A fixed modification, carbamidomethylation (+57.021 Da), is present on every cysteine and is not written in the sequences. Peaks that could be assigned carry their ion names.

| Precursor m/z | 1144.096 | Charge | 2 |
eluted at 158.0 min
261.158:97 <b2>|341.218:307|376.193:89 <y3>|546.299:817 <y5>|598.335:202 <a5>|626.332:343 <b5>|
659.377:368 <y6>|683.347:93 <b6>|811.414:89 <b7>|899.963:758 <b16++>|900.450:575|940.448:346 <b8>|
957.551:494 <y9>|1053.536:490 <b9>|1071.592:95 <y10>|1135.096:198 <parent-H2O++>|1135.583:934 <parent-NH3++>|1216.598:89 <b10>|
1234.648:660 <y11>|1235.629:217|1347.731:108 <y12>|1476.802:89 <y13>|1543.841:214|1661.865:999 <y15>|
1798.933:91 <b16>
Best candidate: LFVEHGQEIYNGQIIGLNSR
Probability correct: 99%
Formula: C102H159N29O31; Intensity explained: 85%; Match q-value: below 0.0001; Neutral mass: 2286.177 Da

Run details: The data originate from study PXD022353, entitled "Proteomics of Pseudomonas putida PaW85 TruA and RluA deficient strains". The analysed material came from Pseudomonas putida KT2440. Sample conditions: strain: PaW85 (KT2440 isogenic); material: whole cells; genotype: truA deletion; medium: M9 glucose + casamino acids; time: mid-log phase. Peptides were generated by digestion with trypsin. Acquisition was done on LTQ Orbitrap XL.